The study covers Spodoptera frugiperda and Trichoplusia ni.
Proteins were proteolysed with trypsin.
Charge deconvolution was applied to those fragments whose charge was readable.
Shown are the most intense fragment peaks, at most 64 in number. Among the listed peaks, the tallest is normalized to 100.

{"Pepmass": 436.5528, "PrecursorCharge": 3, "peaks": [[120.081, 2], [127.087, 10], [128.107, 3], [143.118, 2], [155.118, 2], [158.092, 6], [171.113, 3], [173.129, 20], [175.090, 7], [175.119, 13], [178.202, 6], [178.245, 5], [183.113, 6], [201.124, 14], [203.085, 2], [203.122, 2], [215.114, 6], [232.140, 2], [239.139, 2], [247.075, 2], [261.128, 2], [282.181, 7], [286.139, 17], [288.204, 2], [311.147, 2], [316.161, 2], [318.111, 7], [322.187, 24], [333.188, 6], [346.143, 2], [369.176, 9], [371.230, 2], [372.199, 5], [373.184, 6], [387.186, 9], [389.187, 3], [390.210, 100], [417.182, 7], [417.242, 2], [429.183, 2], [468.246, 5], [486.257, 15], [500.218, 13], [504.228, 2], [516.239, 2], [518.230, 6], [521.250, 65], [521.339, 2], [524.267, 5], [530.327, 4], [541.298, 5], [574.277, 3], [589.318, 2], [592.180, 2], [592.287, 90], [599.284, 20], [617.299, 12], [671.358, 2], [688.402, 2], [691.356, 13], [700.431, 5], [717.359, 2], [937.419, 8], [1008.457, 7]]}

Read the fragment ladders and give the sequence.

Precursor: m/z 436.5528; charge: 3+; neutral mass: 1306.637 Da.

The y series goes from the C-terminus, and its starting value is water plus a proton (19.018):
y1 175.119: +156.101 = R
y2 232.140: +57.021 = G
y3 333.188: +101.048 = T
y4 390.210: +57.022 = G
y5 521.250: +131.040 = M
y6 592.287: +71.037 = A
y7 691.356: +99.069 = V
y9 937.419: +246.063 = a gap that may be D + M (this step gives no order)
y10 1008.457: +71.038 = A
Remainder from the last y ion to MH+: 299.19 = an unread stretch

Series: b; read from: N-terminus; start: a proton (1.007):
b2 201.124: +200.117 = a gap that may be L/I + S, or T + V (this step gives no order)
b4 371.230: +170.106 = a gap that may be A + V, or G + L/I (this step gives no order)
b5 486.257: +115.027 = D
b6 617.299: +131.042 = M

The complement of y 1008.457 lies 99.07 from b 201.124: V

So far the sequence reads <gap 200.117>VADMVAMGTGR, with masses in place of the unread parts.

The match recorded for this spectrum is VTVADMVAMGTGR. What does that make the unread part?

The gap of 200.117 is VT, calculated 200.116.
Whole peptide: calculated 1306.637 Da, measured 1306.637.

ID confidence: 0.99
Fragment ions: int. VA-CO (143.118), y(1)-NH3 (158.092), int. VA (171.113), a(2) (173.129), int. AM-CO (175.090), y(1) (175.119), b(2)-H2O (183.113), b(2) (201.124), int. AM (203.085), y(2)-NH3 (215.114), y(2) (232.140), int. DM (247.075), y(5) 2+ (261.128), b(3)-H2O (282.181), int. VAD (286.139), y(3)-NH3 (316.161), int. ADM (318.111), y(3) (333.188), int. DMV (346.143), b(4) (371.230), y(4)-H2O (372.199), y(4)-NH3 (373.184), int. TVAD (387.186), y(4) (390.210), int. VADM (417.182), b(5)-H2O (468.246), b(5) (486.257), y(5)-NH3 (504.228), y(5) (521.250), y(6)-H2O (574.277), y(6) (592.287), b(6)-H2O (599.284), b(6) (617.299), y(7) (691.356), y(9) (937.419), y(10) (1008.457)